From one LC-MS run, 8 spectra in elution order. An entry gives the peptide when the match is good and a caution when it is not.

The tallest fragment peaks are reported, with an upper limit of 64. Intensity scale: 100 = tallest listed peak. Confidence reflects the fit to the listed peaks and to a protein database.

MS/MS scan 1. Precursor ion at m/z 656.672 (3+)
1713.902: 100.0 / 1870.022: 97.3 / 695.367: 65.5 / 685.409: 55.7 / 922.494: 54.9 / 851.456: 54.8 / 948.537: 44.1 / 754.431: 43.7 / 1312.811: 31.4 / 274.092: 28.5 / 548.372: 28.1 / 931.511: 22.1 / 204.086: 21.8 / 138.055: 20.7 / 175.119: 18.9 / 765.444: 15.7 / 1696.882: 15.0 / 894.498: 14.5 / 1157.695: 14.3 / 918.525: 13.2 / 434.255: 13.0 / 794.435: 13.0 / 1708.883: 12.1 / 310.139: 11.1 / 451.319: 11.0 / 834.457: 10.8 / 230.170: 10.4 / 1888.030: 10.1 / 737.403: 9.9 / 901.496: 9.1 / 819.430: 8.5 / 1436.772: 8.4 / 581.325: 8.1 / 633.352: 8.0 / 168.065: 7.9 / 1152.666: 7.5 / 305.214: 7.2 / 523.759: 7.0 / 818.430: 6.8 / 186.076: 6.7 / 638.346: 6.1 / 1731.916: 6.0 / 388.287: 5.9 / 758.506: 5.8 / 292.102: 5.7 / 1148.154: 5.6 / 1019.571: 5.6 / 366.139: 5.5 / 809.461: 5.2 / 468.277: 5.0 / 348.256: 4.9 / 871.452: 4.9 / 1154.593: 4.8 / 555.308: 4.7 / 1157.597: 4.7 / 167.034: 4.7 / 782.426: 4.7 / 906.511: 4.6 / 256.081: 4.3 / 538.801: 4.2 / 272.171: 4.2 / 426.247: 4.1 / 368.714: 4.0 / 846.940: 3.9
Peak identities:
y(1) 175.119
y(6) 685.409
y(9)^2+ 523.759
b(1) 434.255
b(2) 581.325
b(3) 638.346
b(4) 695.367
b(5) 794.435
b(6) 851.456
b(7) 922.494
y(7)-98 754.431
y(8)-98^2+ 426.247
y(9)-98 948.537
y(10)-98 1019.571
y(11)-98^2+ 538.801
y(15)-98 1436.772
a(7) 894.498
intact tag 305.214
Sequence: (tmtpro)-EFGGVGAPPS(ph)PGVTRR (98%)
Molecular formula: C77[13C]7H136N23[15N]2O27P
Share of listed intensity explained: 40%
Observed mass: 1966.994 Da
Residues whose order the peaks leave open: P8-S10, P11-R15

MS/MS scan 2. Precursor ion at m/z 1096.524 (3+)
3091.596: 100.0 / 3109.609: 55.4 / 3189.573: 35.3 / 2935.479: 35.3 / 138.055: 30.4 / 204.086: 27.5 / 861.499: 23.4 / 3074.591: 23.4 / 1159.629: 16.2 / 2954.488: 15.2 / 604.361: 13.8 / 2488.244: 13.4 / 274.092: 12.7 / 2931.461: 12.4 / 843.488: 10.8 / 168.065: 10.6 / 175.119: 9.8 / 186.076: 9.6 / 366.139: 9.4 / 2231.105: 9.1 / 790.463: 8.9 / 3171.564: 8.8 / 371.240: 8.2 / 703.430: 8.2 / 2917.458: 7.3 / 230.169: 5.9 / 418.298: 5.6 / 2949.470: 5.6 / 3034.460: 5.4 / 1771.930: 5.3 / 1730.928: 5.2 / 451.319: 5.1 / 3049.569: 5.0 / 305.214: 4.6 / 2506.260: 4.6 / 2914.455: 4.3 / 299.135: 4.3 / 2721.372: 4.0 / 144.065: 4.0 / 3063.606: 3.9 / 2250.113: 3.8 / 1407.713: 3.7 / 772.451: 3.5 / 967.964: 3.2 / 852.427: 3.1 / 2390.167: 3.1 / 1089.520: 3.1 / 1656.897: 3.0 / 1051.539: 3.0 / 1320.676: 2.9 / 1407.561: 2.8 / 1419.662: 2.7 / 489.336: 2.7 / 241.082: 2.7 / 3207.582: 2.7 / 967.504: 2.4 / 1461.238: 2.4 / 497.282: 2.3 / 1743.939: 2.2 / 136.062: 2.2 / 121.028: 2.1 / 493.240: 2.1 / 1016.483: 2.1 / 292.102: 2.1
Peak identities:
y(1) 175.119
y(3) 371.240
y(10) 1089.520
b(1) 418.298
b(2) 489.336
b(3) 604.361
b(4) 703.430
b(5) 790.463
b(6) 861.499
b(10) 1159.629
b(16) 1771.930
y(5)-98 497.282
b(5)-18 772.451
b(6)-18 843.488
a(16) 1743.939
intact tag 305.214
Sequence: (tmtpro)-LADVSAPSGGPPPPHSPYS(ph)GPPSRGS(ph)PVR (45%) or (tmtpro)-LADVSAPSGGPPPPHS(ph)PYSGPPSRGS(ph)PVR (25%) or (tmtpro)-LADVSAPSGGPPPPHSPY(ph)SGPPSRGS(ph)PVR (10%) or (tmtpro)-LADVSAPSGGPPPPHSPYSGPPS(ph)RGS(ph)PVR (5%)
Localization is not certain.
Observed mass: 3286.550 Da

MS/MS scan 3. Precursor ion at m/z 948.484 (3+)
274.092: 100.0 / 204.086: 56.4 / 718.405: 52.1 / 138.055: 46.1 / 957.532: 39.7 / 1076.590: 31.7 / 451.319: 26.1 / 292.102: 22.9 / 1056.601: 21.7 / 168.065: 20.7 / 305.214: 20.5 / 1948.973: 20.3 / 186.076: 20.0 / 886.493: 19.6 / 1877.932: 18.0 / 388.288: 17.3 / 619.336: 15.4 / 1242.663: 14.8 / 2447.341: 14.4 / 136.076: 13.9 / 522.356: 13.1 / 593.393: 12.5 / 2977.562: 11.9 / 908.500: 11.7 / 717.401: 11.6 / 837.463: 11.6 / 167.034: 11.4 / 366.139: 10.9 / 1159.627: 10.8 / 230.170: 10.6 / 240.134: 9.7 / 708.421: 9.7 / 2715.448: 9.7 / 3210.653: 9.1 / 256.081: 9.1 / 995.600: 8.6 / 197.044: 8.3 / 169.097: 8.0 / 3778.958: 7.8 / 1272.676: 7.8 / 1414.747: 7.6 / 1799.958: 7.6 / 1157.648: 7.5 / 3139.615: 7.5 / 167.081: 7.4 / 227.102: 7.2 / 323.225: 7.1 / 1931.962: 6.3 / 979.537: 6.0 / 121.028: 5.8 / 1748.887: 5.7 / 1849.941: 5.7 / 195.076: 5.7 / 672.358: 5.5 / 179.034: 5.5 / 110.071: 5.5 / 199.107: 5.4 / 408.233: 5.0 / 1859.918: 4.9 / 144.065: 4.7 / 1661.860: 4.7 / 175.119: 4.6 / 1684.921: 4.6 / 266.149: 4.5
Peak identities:
y(1) 451.319
y(2) 522.356
y(3) 593.393
y(4) 708.421
y(5) 837.463
y(6) 908.500
y(7) 979.537
y(8) 1076.590
b(3) 619.336
b(4) 718.405
b(6) 886.493
b(7) 957.532
b(8) 1056.601
b(9) 1157.648
b(10) 1272.676
b(12) 1414.747
y(9)-98 1159.627
internal-PAA 240.134
intact tag 305.214
Sequence: (tmtpro)-QADVPAAVTDAAATT(ph)PAAEDAAK(tmtpro) (95%) or (tmtpro)-QADVPAAVTDAAAT(ph)TPAAEDAAK(tmtpro) (5%)
Localization is not certain.
Molecular formula: C106[13C]14H198N27[15N]4O45P
Share of listed intensity explained: 36%
Observed mass: 2842.430 Da
Residues whose order the peaks leave open: Q1-D3, P5-A6, A13-T15

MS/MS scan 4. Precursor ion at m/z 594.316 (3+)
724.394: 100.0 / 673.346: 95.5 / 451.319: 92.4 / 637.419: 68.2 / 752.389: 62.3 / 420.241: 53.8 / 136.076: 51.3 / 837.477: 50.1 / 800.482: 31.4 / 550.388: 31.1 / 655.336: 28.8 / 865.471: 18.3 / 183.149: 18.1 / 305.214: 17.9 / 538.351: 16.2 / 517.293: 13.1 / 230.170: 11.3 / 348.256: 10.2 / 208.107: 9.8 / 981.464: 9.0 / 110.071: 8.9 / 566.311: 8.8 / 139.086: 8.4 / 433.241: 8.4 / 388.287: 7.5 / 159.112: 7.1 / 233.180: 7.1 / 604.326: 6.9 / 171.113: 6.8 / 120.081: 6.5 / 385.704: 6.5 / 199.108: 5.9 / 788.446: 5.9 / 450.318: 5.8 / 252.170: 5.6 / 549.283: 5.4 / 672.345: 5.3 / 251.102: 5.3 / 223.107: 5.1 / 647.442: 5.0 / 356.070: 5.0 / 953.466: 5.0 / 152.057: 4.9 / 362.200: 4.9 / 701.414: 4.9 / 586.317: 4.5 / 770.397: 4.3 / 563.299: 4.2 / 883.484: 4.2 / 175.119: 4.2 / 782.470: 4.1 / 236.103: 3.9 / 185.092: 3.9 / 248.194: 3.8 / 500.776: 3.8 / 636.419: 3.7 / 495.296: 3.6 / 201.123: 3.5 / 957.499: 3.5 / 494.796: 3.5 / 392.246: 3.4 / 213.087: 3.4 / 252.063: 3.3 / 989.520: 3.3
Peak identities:
y(1) 451.319
y(2) 550.388
y(3) 637.419
y(4) 800.482
b(1) 420.241
b(2) 517.293
b(3) 604.326
b(6) 981.464
y(4)-18 782.470
y(9)-18^2+ 672.345
b(3)-18 586.317
b(4)-98 673.346
b(5)-98 770.397
b(6)-98 883.484
a(1) 392.246
a(6) 953.466
internal-PS 185.092
internal-YS-28 223.107
internal-YS 251.102
Imm-Y 136.076
intact tag 305.214
Sequence: (tmtpro)-DPSS(ph)PLYSVK(tmtpro) (98%)
Molecular formula: C65[13C]14H128N13[15N]4O26P
Share of listed intensity explained: 51%
Observed mass: 1779.926 Da
Residues whose order the peaks leave open: S4-L6

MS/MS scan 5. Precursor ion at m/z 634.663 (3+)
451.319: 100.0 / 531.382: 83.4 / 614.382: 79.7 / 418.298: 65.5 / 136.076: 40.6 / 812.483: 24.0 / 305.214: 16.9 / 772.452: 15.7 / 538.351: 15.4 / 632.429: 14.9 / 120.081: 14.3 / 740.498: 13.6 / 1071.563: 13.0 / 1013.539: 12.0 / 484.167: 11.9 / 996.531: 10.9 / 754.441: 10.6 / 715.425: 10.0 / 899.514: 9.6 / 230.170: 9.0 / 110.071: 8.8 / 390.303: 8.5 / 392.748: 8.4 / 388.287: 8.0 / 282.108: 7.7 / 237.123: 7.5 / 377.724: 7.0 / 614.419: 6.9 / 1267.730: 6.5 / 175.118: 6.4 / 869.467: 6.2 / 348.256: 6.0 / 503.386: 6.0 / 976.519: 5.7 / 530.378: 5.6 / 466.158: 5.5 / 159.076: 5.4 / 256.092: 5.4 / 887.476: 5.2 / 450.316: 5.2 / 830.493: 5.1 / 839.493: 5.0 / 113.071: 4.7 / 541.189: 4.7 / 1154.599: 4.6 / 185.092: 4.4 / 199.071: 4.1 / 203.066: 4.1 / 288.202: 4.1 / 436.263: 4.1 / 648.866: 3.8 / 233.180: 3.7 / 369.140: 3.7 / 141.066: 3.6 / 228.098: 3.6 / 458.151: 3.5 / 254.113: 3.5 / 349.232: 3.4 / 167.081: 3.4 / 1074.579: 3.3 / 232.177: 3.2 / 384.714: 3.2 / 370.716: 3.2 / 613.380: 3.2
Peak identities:
y(1) 451.319
y(2) 614.382
y(3) 715.425
y(4) 772.452
y(5) 887.476
b(1) 418.298
b(2) 531.382
b(3) 632.429
y(4)-18 754.441
y(4)-18^2+ 377.724
y(5)-18 869.467
b(3)-18 614.419
b(5)-18 830.493
a(1) 390.303
a(2) 503.386
internal-GT-18 141.066
internal-GT 159.076
Imm-Y 136.076
intact tag 305.214
Sequence: (tmtpro)-LITTDS(ph)DGTYK(tmtpro) (50%) or (tmtpro)-LITT(ph)DSDGTYK(tmtpro) (50%)
Localization is not certain.
Observed mass: 1900.967 Da

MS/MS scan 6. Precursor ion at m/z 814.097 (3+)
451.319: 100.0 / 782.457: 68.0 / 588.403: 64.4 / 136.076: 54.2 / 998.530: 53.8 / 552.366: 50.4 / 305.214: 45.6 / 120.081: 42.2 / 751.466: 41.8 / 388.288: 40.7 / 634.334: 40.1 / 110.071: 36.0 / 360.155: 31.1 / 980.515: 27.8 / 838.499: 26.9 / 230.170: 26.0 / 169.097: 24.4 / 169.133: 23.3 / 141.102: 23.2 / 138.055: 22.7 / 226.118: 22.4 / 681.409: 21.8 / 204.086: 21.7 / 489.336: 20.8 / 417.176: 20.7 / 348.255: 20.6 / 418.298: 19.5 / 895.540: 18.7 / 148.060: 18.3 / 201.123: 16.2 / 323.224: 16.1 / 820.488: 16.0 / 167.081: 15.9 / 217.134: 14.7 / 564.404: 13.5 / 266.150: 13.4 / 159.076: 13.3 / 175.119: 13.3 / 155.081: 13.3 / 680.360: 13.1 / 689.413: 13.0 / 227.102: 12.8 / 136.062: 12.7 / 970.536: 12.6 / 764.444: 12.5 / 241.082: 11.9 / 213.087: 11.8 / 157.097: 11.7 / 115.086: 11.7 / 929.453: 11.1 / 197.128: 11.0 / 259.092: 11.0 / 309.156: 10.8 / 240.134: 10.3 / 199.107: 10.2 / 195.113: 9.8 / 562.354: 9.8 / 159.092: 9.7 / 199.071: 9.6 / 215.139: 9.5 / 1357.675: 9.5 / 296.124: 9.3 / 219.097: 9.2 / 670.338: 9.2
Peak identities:
y(1) 451.319
y(2) 552.366
y(3) 681.409
y(4) 782.457
y(5) 895.540
b(1) 418.298
b(2) 489.336
b(3) 588.403
b(4) 751.466
b(5) 838.499
b(6) 998.530
b(9) 1357.675
y(4)-18 764.444
b(5)-18 820.488
b(6)-18 980.515
a(6) 970.536
internal-IT-18 197.128
internal-IT 215.139
internal-PFD 360.155
internal-PFDG 417.176
Imm-F 120.081
Imm-Y 136.076
intact tag 305.214
Sequence: (tmtpro)-IAVYSC(cam)PFDGMITETK(tmtpro) (99%)
Molecular formula: C97[13C]14H176N20[15N]4O32S2
Share of listed intensity explained: 54%
Observed mass: 2439.269 Da
Residues whose order the peaks leave open: P7-D9, G10-M11

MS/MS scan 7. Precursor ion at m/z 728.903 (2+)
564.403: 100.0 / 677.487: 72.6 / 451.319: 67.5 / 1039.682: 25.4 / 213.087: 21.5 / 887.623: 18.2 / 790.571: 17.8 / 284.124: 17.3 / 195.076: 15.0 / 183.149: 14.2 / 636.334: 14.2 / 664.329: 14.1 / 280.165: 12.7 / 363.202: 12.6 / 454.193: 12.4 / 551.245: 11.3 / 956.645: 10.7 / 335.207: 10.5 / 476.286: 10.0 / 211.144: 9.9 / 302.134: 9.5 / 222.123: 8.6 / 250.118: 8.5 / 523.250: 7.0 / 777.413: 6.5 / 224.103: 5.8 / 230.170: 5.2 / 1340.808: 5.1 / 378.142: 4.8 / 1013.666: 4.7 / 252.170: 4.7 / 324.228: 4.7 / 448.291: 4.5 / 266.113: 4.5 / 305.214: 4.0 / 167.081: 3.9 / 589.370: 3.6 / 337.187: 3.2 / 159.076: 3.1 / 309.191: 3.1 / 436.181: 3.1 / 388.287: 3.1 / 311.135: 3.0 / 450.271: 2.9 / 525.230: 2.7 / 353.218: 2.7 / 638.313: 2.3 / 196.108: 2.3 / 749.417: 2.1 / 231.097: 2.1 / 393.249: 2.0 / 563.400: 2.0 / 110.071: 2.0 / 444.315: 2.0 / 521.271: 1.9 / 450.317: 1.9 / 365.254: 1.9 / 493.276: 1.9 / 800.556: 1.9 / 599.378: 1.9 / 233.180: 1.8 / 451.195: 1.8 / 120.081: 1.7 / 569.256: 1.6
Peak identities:
y(1) 451.319
y(2) 564.403
y(3) 677.487
y(4) 790.571
y(5) 887.623
y(5)^2+ 444.315
b(2) 231.097
b(3) 302.134
y(6)-98 956.645
b(2)-18 213.087
b(3)-18 284.124
b(6)-98 569.256
internal-SA 159.076
internal-PI-28 183.149
internal-PI 211.144
internal-PII 324.228
internal-S(ph)PI 378.142
intact tag 305.214
Sequence: (ac)-TSATS(ph)PIILK(tmtpro) (95%)
Molecular formula: C56[13C]7H111N12[15N]2O22P
Share of listed intensity explained: 59%
Observed mass: 1455.791 Da
Residues whose order the peaks leave open: T1-S2, T4-S5

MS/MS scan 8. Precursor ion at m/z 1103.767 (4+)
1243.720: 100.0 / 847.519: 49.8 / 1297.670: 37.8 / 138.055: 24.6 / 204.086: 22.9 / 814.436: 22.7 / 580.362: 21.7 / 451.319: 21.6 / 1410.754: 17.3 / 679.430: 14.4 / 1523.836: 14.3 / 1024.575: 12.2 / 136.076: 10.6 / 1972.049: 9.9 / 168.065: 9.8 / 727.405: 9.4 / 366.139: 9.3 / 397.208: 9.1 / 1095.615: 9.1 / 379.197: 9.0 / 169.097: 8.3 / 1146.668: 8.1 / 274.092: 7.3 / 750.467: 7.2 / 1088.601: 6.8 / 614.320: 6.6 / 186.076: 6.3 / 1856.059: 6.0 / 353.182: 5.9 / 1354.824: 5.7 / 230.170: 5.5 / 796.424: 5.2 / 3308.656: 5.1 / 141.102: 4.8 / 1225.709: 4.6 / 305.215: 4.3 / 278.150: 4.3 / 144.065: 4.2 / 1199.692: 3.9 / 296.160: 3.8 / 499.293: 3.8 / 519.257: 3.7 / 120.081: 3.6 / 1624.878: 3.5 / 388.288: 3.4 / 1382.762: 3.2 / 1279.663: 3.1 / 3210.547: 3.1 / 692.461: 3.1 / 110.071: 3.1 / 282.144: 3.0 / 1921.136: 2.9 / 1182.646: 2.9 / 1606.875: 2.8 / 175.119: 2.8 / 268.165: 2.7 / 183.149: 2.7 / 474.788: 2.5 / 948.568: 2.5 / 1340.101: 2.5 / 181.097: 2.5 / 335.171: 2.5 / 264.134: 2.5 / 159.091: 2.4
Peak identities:
y(1) 451.319
y(2) 580.362
y(3) 679.430
y(4) 750.467
y(5) 847.519
y(6) 948.568
y(6)^2+ 474.788
y(8) 1146.668
y(9) 1243.720
b(2) 499.293
b(3) 614.320
b(4) 727.405
b(5) 814.436
b(7) 1024.575
b(8) 1095.615
b(9) 1182.646
b(10) 1297.670
b(11) 1410.754
b(12) 1523.836
b(13) 1624.878
y(9)-18 1225.709
b(5)-18 796.424
b(10)-18 1279.663
b(13)-18 1606.875
a(11) 1382.762
internal-PA-28 141.102
internal-PA 169.097
internal-PAV 268.165
internal-PPT-18 278.150
internal-PPT 296.160
internal-PPTT 397.208
Imm-H 110.071
Imm-Y 136.076
intact tag 305.215
Sequence: (tmtpro)-GHDLSPLASDILTNTS(ph)GS(ph)MDEGDDYLPPTTPAVEK(tmtpro) (25%) or (tmtpro)-GHDLSPLASDILTNT(ph)SGS(ph)MDEGDDYLPPTTPAVEK(tmtpro) (15%) or (tmtpro)-GHDLSPLASDILTNT(ph)S(ph)GSMDEGDDYLPPTTPAVEK(tmtpro) (15%) or (tmtpro)-GHDLSPLASDILTNTSGS(ph)MDEGDDY(ph)LPPTTPAVEK(tmtpro) (15%)
Localization is not certain.
Observed mass: 4411.039 Da

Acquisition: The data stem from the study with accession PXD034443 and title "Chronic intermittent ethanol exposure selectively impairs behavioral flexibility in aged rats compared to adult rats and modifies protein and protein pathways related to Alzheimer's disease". The sample material stems from Rattus norvegicus. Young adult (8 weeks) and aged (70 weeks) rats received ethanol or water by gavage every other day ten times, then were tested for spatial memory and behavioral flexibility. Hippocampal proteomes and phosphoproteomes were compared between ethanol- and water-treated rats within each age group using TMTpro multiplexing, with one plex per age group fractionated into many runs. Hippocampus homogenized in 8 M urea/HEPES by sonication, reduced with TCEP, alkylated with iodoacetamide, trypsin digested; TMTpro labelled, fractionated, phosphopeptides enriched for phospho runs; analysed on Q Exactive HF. The sample: material: hippocampus; time: aged (70 weeks old at start); extract: phosphopeptide enrichment; tmt mix: ethanol gavage and water gavage rats; fraction: 11. Protease used: trypsin. The experiment used Q Exactive HF as its mass spectrometer.